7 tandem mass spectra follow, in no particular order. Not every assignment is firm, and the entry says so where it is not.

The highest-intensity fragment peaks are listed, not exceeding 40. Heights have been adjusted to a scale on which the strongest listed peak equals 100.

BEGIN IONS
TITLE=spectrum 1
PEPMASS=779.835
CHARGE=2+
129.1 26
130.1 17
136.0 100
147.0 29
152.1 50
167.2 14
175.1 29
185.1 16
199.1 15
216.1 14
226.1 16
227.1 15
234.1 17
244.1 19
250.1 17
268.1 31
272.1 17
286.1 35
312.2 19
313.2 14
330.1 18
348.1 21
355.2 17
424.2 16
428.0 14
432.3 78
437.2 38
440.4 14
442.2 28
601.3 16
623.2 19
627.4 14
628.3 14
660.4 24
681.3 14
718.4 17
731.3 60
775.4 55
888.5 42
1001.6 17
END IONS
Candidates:
1. SSS[Phospho]SEILGGNDPTSK | weak
2. SSSS[Phospho]EILGGNDPTSK | very weak
3. SS[Phospho]SSEILGGNDPTSK | very weak
4. S[Phospho]SSSEILGGNDPTSK | very weak
Fragment matches (top candidate):
234.1 → y2
432.3 → y4
718.4 → y7
775.4 → y8
888.5 → y9
1001.6 → y10
175.1 → b2
129.1 → y1-H2O
216.1 → y2-H2O
244.1 → b3-H3PO4
147.0 → y1 or a2
731.3 → precursor-H3PO4^2+

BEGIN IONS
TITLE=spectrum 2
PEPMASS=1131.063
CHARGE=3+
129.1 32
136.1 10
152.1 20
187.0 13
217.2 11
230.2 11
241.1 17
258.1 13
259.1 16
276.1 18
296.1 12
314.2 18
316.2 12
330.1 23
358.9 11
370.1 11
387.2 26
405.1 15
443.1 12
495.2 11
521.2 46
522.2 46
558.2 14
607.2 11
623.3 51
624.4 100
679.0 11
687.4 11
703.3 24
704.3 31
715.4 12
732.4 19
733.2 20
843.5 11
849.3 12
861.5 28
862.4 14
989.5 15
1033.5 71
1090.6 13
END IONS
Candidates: unknown

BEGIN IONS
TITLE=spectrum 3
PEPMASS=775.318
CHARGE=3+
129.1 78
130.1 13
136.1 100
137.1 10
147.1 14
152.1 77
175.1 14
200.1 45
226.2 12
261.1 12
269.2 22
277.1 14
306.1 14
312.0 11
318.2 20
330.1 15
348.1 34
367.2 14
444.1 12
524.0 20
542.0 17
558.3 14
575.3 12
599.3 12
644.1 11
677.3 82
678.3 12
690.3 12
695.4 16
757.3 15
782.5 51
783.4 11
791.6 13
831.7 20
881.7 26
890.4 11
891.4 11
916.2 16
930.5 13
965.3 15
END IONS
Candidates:
1. AKS[Phospho]PT[Phospho]PSLS[Phospho]PARNSDQEGGGK | weak
2. AKS[Phospho]PTPS[Phospho]LS[Phospho]PARNSDQEGGGK | very weak
3. AKS[Phospho]PTPSLS[Phospho]PARNS[Phospho]DQEGGGK | very weak
4. AKS[Phospho]PT[Phospho]PS[Phospho]LSPARNSDQEGGGK | very weak
Fragment matches (top candidate):
147.1 → y1
261.1 → y3
318.2 → y4
575.3 → y6
690.3 → y7
891.4 → y9
200.1 → b2
367.2 → b3
129.1 → y1-H2O
558.3 → y6-NH3
269.2 → b3-H3PO4
890.4 → b16-H3PO4^2+
791.6 → y16-H3PO4^2+ or y15^2+
930.5 → b16-H2O^2+ or y18-H3PO4^2+

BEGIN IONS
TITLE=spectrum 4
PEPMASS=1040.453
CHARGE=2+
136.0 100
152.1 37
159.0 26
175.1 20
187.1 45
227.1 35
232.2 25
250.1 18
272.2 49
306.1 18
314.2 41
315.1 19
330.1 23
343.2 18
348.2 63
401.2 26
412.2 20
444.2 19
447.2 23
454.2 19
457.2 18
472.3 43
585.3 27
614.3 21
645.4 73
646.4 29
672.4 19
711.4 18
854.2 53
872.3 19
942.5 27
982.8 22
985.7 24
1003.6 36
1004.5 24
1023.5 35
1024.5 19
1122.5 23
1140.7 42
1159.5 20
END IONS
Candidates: no peptide assigned

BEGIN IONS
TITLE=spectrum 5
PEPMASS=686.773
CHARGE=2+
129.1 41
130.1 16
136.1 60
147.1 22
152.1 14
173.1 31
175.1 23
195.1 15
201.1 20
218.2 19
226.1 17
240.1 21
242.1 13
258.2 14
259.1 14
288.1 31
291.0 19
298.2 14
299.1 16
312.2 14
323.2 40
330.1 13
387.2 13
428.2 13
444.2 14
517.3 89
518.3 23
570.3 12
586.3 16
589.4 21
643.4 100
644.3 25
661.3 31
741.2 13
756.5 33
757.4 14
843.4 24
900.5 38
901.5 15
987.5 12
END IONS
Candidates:
1. DGDSGSLGS[Phospho]PSASR | strong
Elemental formula: C49H82N17O27P; Bond coverage: 5 of 13
Fragment matches:
175.1 → y1
517.3 → y5
741.2 → y7
173.1 → b2
288.1 → b3
586.3 → y6-H3PO4
643.4 → y7-H3PO4
756.5 → y8-H3PO4
843.4 → y9-H3PO4
900.5 → y10-H3PO4
987.5 → y11-H3PO4
518.3 → y5 isotope
644.3 → y7-H3PO4 isotope
757.4 → y8-H3PO4 isotope
901.5 → y10-H3PO4 isotope

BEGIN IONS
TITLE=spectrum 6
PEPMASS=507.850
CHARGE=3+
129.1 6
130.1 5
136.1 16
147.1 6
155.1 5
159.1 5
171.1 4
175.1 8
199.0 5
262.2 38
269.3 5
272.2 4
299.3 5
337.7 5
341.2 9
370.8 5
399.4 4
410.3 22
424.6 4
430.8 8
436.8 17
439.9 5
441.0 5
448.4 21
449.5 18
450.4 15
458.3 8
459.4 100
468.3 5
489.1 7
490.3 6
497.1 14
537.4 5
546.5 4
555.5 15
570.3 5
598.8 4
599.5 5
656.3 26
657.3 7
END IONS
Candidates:
1. ESVDS[Phospho]RDSS[Phospho]HSR | weak
2. ESVDSRDS[Phospho]S[Phospho]HSR | very weak
3. ESVDS[Phospho]RDS[Phospho]SHSR | very weak
Fragment matches (top candidate):
175.1 → y1
262.2 → y2
399.4 → y3
468.3 → y4-H3PO4
497.1 → y8-H3PO4^2+
199.0 → b2-H2O
656.3 → b6-H3PO4
657.3 → b6-H3PO4 isotope

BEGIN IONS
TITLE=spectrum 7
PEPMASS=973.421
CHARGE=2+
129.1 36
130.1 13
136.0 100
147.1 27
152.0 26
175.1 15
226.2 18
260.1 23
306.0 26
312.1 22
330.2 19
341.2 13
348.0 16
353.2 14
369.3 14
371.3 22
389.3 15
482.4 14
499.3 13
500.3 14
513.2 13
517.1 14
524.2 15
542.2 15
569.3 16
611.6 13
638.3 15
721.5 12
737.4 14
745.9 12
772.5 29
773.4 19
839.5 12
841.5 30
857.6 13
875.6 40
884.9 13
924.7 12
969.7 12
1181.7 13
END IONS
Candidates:
1. LGTGGGGS[Phospho]PDKS[Phospho]PSAQELK | moderate
2. LGT[Phospho]GGGGSPDKS[Phospho]PSAQELK | very weak
Fragment matches (top candidate):
147.1 → y1
260.1 → y2
389.3 → y3
517.1 → y4
772.5 → y7
500.3 → b7
129.1 → y1-H2O
371.3 → y3-H2O
499.3 → y4-H2O
841.5 → y8-H3PO4
969.7 → y9-H3PO4
1181.7 → y11-H3PO4
839.5 → y17-H3PO4^2+
482.4 → b7-H2O
569.3 → b8-H3PO4
924.7 → precursor-H3PO4^2+
773.4 → y7 isotope

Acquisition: Sampled organism(s): Mus musculus. For these measurements the instrument was Orbitrap Fusion Lumos. Expect fragment mass errors of up to 0.5 m/z.